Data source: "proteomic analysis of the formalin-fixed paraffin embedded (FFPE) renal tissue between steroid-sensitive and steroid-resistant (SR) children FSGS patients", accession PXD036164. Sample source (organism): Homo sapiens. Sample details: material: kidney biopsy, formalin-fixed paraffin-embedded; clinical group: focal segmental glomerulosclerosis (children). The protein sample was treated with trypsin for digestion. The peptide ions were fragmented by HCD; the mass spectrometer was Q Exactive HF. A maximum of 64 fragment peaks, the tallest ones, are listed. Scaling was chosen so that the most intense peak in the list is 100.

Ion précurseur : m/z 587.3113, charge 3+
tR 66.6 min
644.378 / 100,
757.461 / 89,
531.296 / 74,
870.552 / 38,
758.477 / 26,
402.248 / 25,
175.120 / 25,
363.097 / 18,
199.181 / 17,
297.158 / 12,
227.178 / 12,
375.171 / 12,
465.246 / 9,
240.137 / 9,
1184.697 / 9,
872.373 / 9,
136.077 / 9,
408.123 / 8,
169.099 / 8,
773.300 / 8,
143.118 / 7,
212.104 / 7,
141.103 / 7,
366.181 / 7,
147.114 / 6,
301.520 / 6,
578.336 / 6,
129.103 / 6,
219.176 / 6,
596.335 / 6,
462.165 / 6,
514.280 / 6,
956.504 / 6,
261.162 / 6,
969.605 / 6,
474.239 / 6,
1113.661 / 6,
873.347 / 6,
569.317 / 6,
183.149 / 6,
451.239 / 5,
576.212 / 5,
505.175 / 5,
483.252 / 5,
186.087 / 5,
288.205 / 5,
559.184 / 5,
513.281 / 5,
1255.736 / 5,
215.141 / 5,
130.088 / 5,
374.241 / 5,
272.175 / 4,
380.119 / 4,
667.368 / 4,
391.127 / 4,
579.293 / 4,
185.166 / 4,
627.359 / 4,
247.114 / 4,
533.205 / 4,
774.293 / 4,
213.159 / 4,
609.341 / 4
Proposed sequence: AC[Trioxidation]ANPAAGSVILLENLR
Reliability: 0.85
Alternative assignments: another sequence or form [0.15]
Modified residues: trioxidation on C2 | Chemical formula: C73H126N22O26S | Backbone bonds with an ion: 12 of 16 | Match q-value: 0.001 | Protein's organism: Homo sapiens | Observed mass: 1758.912 Da | Order not shown by the fragments: A1-N4, G8-S9
Identified fragments: internal-PA-28 141.103; internal-PA 169.099; y1 175.120; internal-AN 186.087; internal-IL-28 199.181; internal-NP 212.104; internal-IL 227.178; internal-PAA 240.137; y2 288.205; internal-PAAG 297.158; y3 402.248; b4 408.123; b5 505.175; y4-18 513.281; y4 531.296; b6-17 559.184; b6 576.212; y5-17 627.359; y5 644.378; y6 757.461; b9-18 773.300; y7 870.552; b10-18 872.373; b10-17 873.347; y8 969.605; y10 1113.661; y11 1184.697; y12 1255.736